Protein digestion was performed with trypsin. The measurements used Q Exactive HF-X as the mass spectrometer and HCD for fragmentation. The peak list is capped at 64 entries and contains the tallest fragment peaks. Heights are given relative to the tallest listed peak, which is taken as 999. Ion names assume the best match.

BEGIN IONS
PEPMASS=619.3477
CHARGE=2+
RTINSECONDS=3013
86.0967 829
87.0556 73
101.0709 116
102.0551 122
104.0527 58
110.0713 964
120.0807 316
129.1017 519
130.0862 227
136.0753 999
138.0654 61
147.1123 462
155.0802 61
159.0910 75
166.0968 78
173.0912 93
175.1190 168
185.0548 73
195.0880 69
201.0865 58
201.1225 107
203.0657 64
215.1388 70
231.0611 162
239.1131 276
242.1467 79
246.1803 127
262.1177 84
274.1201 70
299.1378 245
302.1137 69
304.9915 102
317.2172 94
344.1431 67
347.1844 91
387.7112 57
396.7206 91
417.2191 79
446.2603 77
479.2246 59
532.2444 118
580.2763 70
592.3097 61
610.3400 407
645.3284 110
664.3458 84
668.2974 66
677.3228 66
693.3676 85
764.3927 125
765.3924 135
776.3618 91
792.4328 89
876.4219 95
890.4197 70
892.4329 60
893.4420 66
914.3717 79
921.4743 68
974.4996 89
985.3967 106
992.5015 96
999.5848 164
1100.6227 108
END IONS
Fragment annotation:
mz,ion
86.0967,Imm-L/I
87.0556,Imm-N
110.0713,Imm-H
129.1017,y1-H2O
130.0862,y1-NH3
147.1123,y1
215.1388,internal TL
239.1131,b2
246.1803,y2
317.2172,y3
347.1844,b6^2
580.2763,b5
610.3400,p-H2O^2
693.3676,b6
921.4743,b8
974.4996,b9-H2O
992.5015,b9
999.5848,y9
1100.6227,y10
Matches:
#1 HTLNNLIDAVK - 99%
Modified residues: none | Monoisotopic mass: 1236.6826 Da | Precursor mass error: -1.4 ppm | Bond coverage: 7 of 10 | Neutral mass: 1236.681 Da | Order not shown by the fragments: L3-N5, I7-D8